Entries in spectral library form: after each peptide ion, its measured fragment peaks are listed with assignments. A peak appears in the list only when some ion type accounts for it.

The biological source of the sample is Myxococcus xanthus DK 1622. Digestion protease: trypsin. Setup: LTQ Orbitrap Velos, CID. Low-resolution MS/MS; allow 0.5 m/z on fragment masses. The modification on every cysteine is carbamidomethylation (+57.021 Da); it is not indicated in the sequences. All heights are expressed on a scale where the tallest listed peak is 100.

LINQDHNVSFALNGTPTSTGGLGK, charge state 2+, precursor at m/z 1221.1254
m/z=1859.16; relInt=18; ion=y19 isotope | m/z=1858.12; relInt=18; ion=y19 | m/z=1722.00; relInt=21; ion=b16 | m/z=1721.14; relInt=18; ion=y18 | m/z=1625.96; relInt=53; ion=b15 isotope | m/z=1625.07; relInt=82; ion=b15 | m/z=1607.97; relInt=48; ion=y17 isotope | m/z=1606.95; relInt=49; ion=y17 | m/z=1508.91; relInt=60; ion=y16 isotope | m/z=1507.87; relInt=52; ion=y16
m/z=1466.87; relInt=21; ion=b13 | m/z=1421.99; relInt=21; ion=y15 isotope | m/z=1420.91; relInt=26; ion=y15 | m/z=1352.80; relInt=37; ion=b12 | m/z=1274.86; relInt=17; ion=y14 isotope | m/z=1273.83; relInt=32; ion=y14 | m/z=1240.91; relInt=12; ion=b11 isotope | m/z=1239.75; relInt=24; ion=b11 | m/z=1202.75; relInt=61; ion=y13 | m/z=1168.80; relInt=31; ion=b10
m/z=1150.77; relInt=26; ion=b10-18 | m/z=1090.60; relInt=31; ion=y12 isotope | m/z=1089.67; relInt=72; ion=y12 | m/z=1003.70; relInt=16; ion=b9-18 | m/z=993.69; relInt=21; ion=a9 | m/z=976.60; relInt=18; ion=y11 isotope | m/z=975.67; relInt=48; ion=y11 | m/z=934.59; relInt=75; ion=b8 | m/z=835.52; relInt=21; ion=b7 | m/z=818.56; relInt=49; ion=y9 isotope
m/z=817.51; relInt=100; ion=y9 | m/z=619.57; relInt=17; ion=y7 | m/z=584.51; relInt=16; ion=b5
How sure: confident, 99%

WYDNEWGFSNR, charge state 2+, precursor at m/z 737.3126
m/z=1287.65; relInt=9; ion=y10 | m/z=1125.57; relInt=37; ion=y9 isotope | m/z=1124.50; relInt=79; ion=y9 | m/z=1107.56; relInt=6; ion=y9-17 | m/z=1098.49; relInt=13; ion=b8 | m/z=1081.38; relInt=12; ion=b8-17 | m/z=1009.52; relInt=17; ion=y8 | m/z=934.31; relInt=8; ion=b7-17 | m/z=896.59; relInt=8; ion=y7 isotope | m/z=895.40; relInt=14; ion=y7
m/z=894.40; relInt=15; ion=b6 | m/z=877.39; relInt=24; ion=y7-18 or b6-17 | m/z=767.34; relInt=28; ion=y6 isotope | m/z=766.38; relInt=79; ion=y6 | m/z=728.55; relInt=13; ion=precursor-18^2+ | m/z=709.36; relInt=10; ion=b5 isotope | m/z=708.34; relInt=31; ion=b5 | m/z=692.39; relInt=11; ion=b5-17 isotope | m/z=691.25; relInt=27; ion=b5-17 | m/z=690.30; relInt=10; ion=b5-18
m/z=581.22; relInt=17; ion=y5 isotope | m/z=580.29; relInt=100; ion=y5 | m/z=579.17; relInt=5; ion=b4 | m/z=562.22; relInt=10; ion=b4-17 | m/z=523.27; relInt=22; ion=y4 | m/z=377.32; relInt=4; ion=y3 isotope | m/z=376.18; relInt=32; ion=y3 | m/z=350.17; relInt=9; ion=b2 | m/z=322.15; relInt=26; ion=a2
How sure: confident, 99%

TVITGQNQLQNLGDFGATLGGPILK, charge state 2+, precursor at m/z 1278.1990
m/z=1972.22; relInt=9; ion=b19 | m/z=1955.14; relInt=13; ion=b19-17 | m/z=1859.10; relInt=8; ion=b18 | m/z=1842.12; relInt=18; ion=y18 | m/z=1824.94; relInt=8; ion=y18-17 | m/z=1759.13; relInt=9; ion=b17 isotope | m/z=1757.99; relInt=17; ion=b17 | m/z=1714.92; relInt=16; ion=y17 isotope | m/z=1713.96; relInt=17; ion=y17 | m/z=1630.99; relInt=14; ion=b15 isotope
m/z=1629.83; relInt=24; ion=b15 | m/z=1602.01; relInt=22; ion=y16 isotope | m/z=1601.08; relInt=29; ion=y16 | m/z=1483.83; relInt=10; ion=b14 isotope | m/z=1482.70; relInt=20; ion=b14 | m/z=1473.92; relInt=21; ion=y15 isotope | m/z=1472.83; relInt=56; ion=y15 | m/z=1359.95; relInt=23; ion=y14 isotope | m/z=1358.89; relInt=36; ion=y14 | m/z=1310.90; relInt=20; ion=b12
m/z=1246.75; relInt=43; ion=y13 isotope | m/z=1245.78; relInt=100; ion=y13 | m/z=1227.76; relInt=8; ion=y24^2+ or y13-18 | m/z=1197.69; relInt=12; ion=b11 | m/z=1188.51; relInt=16; ion=y12 | m/z=1180.68; relInt=10; ion=b11-17 | m/z=1083.76; relInt=18; ion=b10 | m/z=1073.64; relInt=21; ion=y11 | m/z=926.63; relInt=43; ion=y10 | m/z=869.61; relInt=8; ion=y9
m/z=799.56; relInt=11; ion=y8 isotope | m/z=798.46; relInt=27; ion=y8 | m/z=698.59; relInt=7; ion=y7 isotope | m/z=697.62; relInt=20; ion=y7 | m/z=584.45; relInt=13; ion=y6 | m/z=527.46; relInt=18; ion=y5 | m/z=470.40; relInt=8; ion=y4
How sure: confident, 99%